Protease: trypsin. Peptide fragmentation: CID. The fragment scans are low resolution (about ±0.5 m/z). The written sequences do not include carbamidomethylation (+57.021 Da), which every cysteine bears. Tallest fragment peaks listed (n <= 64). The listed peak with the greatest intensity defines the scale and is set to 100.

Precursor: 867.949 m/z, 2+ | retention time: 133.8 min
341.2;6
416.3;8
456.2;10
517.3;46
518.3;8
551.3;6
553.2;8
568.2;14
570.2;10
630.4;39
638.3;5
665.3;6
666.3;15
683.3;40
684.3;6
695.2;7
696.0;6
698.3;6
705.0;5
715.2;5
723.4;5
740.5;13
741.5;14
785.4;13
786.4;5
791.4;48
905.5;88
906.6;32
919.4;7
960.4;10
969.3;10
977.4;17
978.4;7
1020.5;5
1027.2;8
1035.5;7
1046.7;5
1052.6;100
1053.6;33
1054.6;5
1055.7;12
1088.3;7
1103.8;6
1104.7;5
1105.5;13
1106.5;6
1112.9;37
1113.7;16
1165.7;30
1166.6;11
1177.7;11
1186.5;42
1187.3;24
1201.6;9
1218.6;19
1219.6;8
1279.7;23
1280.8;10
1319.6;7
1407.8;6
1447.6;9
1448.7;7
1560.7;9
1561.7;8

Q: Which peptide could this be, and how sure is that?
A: {"DPDQNLFFQITQLR": "99%"}

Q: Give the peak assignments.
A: 416.3 y3, 456.2 b4, 517.3 y4, 518.3 y4 isotope, 553.2 b5-NH3, 570.2 b5, 630.4 y5, 665.3 b6-H2O, 666.3 b6-NH3, 683.3 b6, 684.3 b6 isotope, 740.5 y6-H2O, 741.5 y6-NH3, 905.5 y7, 906.6 y7 isotope, 960.4 b8-NH3, 977.4 b8, 978.4 b8 isotope, 1035.5 y8-NH3, 1052.6 y8, 1053.6 y8 isotope, 1105.5 b9, 1106.5 b9 isotope, 1165.7 y9, 1166.6 y9 isotope, 1201.6 b10-NH3, 1218.6 b10, 1219.6 b10 isotope, 1279.7 y10, 1280.8 y10 isotope, 1319.6 b11, 1407.8 y11, 1447.6 b12, 1448.7 b12 isotope, 1560.7 b13, 1561.7 b13 isotope

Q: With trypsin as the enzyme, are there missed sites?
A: None were missed.

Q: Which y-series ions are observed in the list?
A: y3, y4, y5, y7, y8, y9, y10 and y11.

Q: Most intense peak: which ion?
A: The signal at m/z 1052.6 corresponds to y8, namely the last 8 residues (FFQITQLR), charge 1+.